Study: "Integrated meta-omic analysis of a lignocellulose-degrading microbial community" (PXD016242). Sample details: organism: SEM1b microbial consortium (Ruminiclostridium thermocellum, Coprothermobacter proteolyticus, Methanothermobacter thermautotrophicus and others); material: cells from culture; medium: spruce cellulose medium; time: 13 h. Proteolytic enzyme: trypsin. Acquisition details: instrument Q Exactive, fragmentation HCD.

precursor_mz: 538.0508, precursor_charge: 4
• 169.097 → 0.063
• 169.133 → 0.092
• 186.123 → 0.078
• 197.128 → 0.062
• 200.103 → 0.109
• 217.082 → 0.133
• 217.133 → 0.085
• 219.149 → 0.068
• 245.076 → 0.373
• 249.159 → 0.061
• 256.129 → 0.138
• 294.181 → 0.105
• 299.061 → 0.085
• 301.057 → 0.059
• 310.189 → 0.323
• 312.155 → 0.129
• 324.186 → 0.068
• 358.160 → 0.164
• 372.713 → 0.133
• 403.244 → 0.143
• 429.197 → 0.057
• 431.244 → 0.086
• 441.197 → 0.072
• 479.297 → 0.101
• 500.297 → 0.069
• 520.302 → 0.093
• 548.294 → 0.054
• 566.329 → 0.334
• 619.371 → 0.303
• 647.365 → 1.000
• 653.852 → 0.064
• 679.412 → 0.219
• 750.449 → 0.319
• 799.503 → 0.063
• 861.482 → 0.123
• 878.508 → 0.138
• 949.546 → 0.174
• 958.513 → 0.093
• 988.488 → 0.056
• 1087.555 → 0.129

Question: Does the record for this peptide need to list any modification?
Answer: Yes, the following: carbamidomethylation on K16.

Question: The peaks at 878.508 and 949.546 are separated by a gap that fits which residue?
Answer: Gap of 71.038 observed, consistent with residue mass 71.037 for alanine (A).

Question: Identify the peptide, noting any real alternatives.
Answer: VFRPFPVDELAQALSK[+57.0215]FK - probable

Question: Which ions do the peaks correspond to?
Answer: 169.13 [internal-PV-CO], 197.13 [internal-PV], 200.10 [internal-AQ], 217.08 [internal-DE-CO], 219.15 [a2], 245.08 [internal-DE], 294.18 [y2], 312.16 [internal-PVD], 324.19 [b5++], 358.16 [internal-DEL], 372.71 [b6++], 403.24 [b3], 429.20 [internal-DELA], 431.24 [y7-NH3++], 441.20 [internal-PVDE], 479.30 [y3], 500.30 [b4], 548.29 [internal-FRPF], 566.33 [y4], 619.37 [a5], 647.37 [b5], 653.85 [y11++], 679.41 [y5], 750.45 [y6], 861.48 [y7-NH3], 878.51 [y7], 949.55 [y8], 958.51 [b8], 1087.56 [b9]

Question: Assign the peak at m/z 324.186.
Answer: The m/z 324.186 peak is b5++, meaning the first 5 residues (VFRPF), charge 2+.

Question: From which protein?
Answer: Pyruvate flavodoxin/ferredoxin oxidoreductase domain protein (Cthe_2392, A3DI15, Acetivibrio thermocellus), residues 297 to 314.

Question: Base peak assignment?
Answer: The m/z 647.365 peak is b5, meaning the first 5 residues (VFRPF), charge 1+.

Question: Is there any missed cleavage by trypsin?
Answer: None.